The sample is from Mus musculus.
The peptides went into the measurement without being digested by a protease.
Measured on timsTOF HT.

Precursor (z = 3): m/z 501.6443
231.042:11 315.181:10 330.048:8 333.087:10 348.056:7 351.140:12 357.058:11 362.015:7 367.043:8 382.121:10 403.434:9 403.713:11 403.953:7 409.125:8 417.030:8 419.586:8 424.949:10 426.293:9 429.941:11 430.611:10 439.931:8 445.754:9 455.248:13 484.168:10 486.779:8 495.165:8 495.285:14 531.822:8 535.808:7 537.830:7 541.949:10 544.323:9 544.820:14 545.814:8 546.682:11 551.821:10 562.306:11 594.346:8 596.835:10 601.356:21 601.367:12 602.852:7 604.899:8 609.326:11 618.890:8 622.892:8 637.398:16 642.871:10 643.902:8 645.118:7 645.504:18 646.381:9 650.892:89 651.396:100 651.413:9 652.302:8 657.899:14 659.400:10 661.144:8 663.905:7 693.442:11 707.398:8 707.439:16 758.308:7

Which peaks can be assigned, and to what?
y12²⁺ 659.40
b8²⁺ 445.75
b9²⁺ 495.29
b10²⁺ 544.82
b11²⁺ 601.36
b12²⁺ 650.89
b13²⁺ 707.44
b3-H2O 315.18
b5-CH4SO 544.32
b9-NH3²⁺ 486.78
b10-H2O²⁺ 535.81
b12²⁺ 13C 651.40

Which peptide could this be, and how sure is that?
GKFM[Oxidation]KPGKVVLVLA
Confidence in the match: very high, 98%

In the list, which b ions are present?
b8, b9, b10, b11, b12 and b13.

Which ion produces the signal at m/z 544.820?
The annotation at m/z 544.820 is b10²⁺, which stands for the first 10 residues (GKFMKPGKVV), charge 2+.

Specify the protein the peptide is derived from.
Large ribosomal subunit protein eL27 (Rpl27, P61358), residues 2 to 15.